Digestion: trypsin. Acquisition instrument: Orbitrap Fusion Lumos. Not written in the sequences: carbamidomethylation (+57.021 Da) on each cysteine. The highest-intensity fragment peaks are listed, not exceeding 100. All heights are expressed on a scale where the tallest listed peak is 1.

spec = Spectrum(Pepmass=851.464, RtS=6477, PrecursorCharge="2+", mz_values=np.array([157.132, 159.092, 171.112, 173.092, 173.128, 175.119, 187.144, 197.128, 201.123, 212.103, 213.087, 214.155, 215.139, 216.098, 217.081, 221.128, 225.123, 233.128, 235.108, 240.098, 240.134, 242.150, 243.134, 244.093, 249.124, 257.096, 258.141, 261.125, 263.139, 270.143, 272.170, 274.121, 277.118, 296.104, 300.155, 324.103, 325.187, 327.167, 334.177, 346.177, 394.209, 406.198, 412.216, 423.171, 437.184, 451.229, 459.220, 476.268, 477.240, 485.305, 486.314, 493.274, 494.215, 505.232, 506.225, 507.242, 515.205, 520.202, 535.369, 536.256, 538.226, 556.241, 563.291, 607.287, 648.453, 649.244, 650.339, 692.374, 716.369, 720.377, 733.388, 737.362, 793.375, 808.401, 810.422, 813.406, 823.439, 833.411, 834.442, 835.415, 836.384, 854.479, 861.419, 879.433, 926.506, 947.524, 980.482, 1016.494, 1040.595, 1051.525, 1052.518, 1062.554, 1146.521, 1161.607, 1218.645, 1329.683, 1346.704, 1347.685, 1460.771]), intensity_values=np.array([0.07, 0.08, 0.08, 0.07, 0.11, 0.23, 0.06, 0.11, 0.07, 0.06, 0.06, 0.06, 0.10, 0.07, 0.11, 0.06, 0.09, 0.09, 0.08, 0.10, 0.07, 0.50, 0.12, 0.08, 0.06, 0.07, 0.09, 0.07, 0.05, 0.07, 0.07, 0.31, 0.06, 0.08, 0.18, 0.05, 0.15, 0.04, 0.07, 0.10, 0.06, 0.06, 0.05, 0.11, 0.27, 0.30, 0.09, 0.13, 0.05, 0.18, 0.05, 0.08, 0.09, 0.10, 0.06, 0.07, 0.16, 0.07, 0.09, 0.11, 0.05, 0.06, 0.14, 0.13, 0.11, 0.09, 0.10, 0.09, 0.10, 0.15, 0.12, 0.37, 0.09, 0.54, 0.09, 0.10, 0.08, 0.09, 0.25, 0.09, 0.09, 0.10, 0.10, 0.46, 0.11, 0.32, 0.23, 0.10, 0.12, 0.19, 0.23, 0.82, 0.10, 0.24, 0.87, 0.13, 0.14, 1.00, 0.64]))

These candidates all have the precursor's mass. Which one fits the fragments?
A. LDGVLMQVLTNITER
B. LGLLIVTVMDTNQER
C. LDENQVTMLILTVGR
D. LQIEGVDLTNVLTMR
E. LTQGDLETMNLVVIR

LQIEGVDLTNVLTMR (D). Matched ions (b and y): 2 for A, 2 for B, 1 for C, 10 for D and 2 for E.

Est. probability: 99%
Peak labels:
175.12	y1
733.39	y6
834.44	y7
947.52	y8
1062.55	y9
1161.61	y10
1218.65	y11
1347.69	y12
1460.77	y13
242.15	b2
716.37	y6-NH3
1329.68	y12-H2O
225.12	b2-NH3
214.16	a2
300.16	int. IEG
346.18	int. LTM
Likely interfering peptide: LCYVALDFEQEMATAASSSSLEK/3 at m/z 850.73, with b2 274.12, b3 437.18, y4 476.27, b5 607.29, y7 737.36, y8 808.40, y9 879.43, y10 980.48, y11 1051.53